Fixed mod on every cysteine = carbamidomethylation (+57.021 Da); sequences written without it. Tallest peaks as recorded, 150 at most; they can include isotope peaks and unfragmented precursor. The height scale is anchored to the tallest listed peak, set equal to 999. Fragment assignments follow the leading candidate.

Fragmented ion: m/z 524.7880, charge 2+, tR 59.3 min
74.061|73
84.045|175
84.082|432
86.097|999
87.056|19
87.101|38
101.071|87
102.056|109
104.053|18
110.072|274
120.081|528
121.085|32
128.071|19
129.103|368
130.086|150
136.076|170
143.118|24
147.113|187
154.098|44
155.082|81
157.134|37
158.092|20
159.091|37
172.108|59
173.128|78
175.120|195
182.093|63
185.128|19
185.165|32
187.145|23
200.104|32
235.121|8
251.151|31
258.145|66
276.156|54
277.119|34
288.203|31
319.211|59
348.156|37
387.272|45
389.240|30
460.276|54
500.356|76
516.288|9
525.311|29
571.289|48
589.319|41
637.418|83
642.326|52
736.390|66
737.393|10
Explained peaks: 147.113 y1 +K, 276.156 y2 +E, 389.240 y3 +L, 460.276 y4 +A, 589.319 y5 +E, 736.390 y6 +F, 200.104 b2 +QA, 129.103 y1-18, 130.086 y1-17, 258.145 y2-18, 182.093 b2-18, 571.289 b5-18, 642.326 b6-18, 101.071 a1, 172.108 a2, 157.134 int(AL-28), 185.128 int(AL), 277.119 int(FE), 348.156 int(FEA), 84.045 imm E-18, 84.082 imm K-17, 86.097 imm L/I, 102.056 imm E, 120.081 imm F, 87.101 imm L/I 13C, 121.085 imm F 13C, 737.393 y6 13C
Interpretation: QALFEALEK (0.99)
Mods: none | Formula: C48H77N11O15 | Backbone bonds with an ion: 7 of 8 | Order taken from the database: Q1-A2

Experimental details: Species sampled: Arabidopsis thaliana. Sample details: strain: Col-0; material: roots; treatment: naphthyl acetic acid; dose: 5 µM; time: 3 days after treatment (17 days growth); medium: 0.3x Murashige and Skoog, 1% sucrose, liquid; extract: anti-GFP co-immunoprecipitation of crosslinked microsomes. Peptides were generated by digestion with trypsin. Spectrometer: Q Exactive.